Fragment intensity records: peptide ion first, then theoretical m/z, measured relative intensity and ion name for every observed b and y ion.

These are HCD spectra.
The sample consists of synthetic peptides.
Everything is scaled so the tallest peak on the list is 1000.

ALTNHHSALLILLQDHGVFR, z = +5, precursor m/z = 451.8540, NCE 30
(175.119) 113 (y1)
(185.128) 69 (b2)
(308.172) 135 (y5^2)
(322.187) 87 (y2)
(324.507) 15 (y8^3)
(337.672) 14 (b6^2)
(365.685) 122 (y6^2)
(381.188) 179 (b7^2)
(416.707) 590 (b8^2)
(429.714) 186 (y7^2)
(473.249) 1000 (b9^2)
(478.277) 318 (y4)
(486.257) 825 (y8^2)
(529.791) 484 (b10^2)
(542.799) 422 (y9^2)
(586.333) 67 (b11^2)
(599.341) 66 (y10^2)
(615.336) 381 (y5)
(674.337) 43 (b6)
(730.363) 321 (y6)
(761.369) 62 (b7)
(832.406) 140 (b8)
(858.422) 194 (y7)
(945.490) 270 (b9)
(971.506) 51 (y8)
(1058.574) 136 (b10)

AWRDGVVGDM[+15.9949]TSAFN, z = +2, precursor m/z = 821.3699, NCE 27
(133.061) 331 (y1)
(258.124) 45 (b2)
(280.129) 1000 (y2)
(351.166) 103 (y3)
(414.225) 146 (b3)
(438.198) 101 (y4)
(478.733) 51 (b9^2)
(529.252) 98 (b4)
(539.246) 77 (y5)
(552.251) 95 (b10^2)
(586.273) 32 (b5)
(602.774) 168 (b11^2)
(646.290) 154 (b12^2)
(681.809) 197 (b13^2)
(685.342) 505 (b6)
(755.343) 142 (b14^2)
(784.410) 930 (b7)
(841.432) 99 (b8)
(858.330) 91 (y8)
(956.458) 263 (b9)
(957.398) 141 (y9)
(1103.494) 206 (b10)
(1204.542) 200 (b11)
(1291.574) 234 (b12)
(1362.611) 668 (b13)
(1384.616) 35 (y13)
(1509.679) 71 (b14)

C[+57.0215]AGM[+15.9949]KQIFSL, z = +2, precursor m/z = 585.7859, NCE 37
(132.102) 571 (y1)
(219.134) 1000 (y2)
(232.075) 433 (b2)
(282.617) 23 (b5^2)
(289.096) 430 (b3)
(346.646) 149 (b6^2)
(366.202) 25 (y3)
(403.188) 44 (b7^2)
(436.132) 354 (b4)
(564.227) 275 (b5)
(692.285) 485 (b6)
(735.440) 25 (y6)
(805.370) 237 (b7)
(939.497) 23 (y8)

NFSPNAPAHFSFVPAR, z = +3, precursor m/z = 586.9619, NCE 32
(172.108) 9 (y3^2)
(175.119) 151 (y1)
(246.156) 13 (y2)
(262.119) 705 (b2)
(343.209) 355 (y3)
(349.151) 202 (b3)
(442.277) 96 (y4)
(480.756) 266 (y8^2)
(516.275) 46 (y9^2)
(564.801) 608 (y10^2)
(589.346) 138 (y5)
(600.320) 479 (y11^2)
(657.341) 256 (y12^2)
(676.378) 493 (y6)
(705.867) 1000 (y13^2)
(749.383) 603 (y14^2)
(822.918) 17 (y15^2)
(823.446) 482 (y7)
(960.505) 202 (y8)
(1031.542) 108 (y9)
(1128.595) 699 (y10)
(1199.632) 110 (y11)
(1313.675) 51 (y12)

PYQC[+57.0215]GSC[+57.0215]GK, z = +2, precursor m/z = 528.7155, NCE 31
(147.113) 1000 (y1)
(261.123) 398 (b2)
(364.165) 321 (y3)
(668.249) 412 (y6)
(796.308) 444 (y7)
(959.371) 531 (y8)